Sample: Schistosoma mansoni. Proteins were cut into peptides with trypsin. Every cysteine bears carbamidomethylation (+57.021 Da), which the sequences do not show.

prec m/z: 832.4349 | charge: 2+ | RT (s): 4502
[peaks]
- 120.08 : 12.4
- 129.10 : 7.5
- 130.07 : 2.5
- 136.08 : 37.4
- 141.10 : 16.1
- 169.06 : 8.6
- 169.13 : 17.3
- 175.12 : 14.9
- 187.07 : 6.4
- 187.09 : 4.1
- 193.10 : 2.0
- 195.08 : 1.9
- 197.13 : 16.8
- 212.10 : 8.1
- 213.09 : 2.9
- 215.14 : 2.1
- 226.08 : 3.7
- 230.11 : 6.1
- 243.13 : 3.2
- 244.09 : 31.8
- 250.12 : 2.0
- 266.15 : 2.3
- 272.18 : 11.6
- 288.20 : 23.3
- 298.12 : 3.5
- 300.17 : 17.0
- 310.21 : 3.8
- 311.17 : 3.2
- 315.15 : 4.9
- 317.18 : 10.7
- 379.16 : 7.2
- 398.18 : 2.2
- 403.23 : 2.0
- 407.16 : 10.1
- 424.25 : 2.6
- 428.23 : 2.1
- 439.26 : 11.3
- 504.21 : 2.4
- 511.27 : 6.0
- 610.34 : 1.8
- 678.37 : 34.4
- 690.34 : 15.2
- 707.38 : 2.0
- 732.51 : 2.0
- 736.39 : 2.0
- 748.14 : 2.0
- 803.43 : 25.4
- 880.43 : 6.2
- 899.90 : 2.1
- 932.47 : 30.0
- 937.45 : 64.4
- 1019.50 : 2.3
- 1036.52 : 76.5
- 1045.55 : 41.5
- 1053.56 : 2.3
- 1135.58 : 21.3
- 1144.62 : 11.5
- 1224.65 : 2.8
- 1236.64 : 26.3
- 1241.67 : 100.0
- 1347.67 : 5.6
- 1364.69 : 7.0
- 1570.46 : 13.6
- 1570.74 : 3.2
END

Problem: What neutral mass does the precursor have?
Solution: 1662.855 Da, the result of (m/z minus 1.00728) times 2.

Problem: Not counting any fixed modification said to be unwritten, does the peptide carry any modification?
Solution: No, nothing to report.

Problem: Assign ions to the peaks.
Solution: 175.12 = y1; 678.37 = y5; 880.43 = y7; 937.45 = y8; 1036.52 = y9; 1135.58 = y10; 1236.64 = y11; 1364.69 = y12; 300.17 = b2; 428.23 = b3; 1019.50 = y9-17; 1347.67 = y12-17; 511.27 = b4-18; 610.34 = b5-18; 272.18 = a2; 407.16 = internal GSDF; 120.08 = F immonium

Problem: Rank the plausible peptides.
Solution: LWQTVVGSDFGLWR
Confidence: secure, 98%

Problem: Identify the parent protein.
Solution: Serine-threonine kinase receptor-associated protein (C4QMI1), residues 314 to 327; number of other genes with the same peptide: 1.

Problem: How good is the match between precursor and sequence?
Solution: The expected m/z is 832.4332, making the error +2.1 ppm.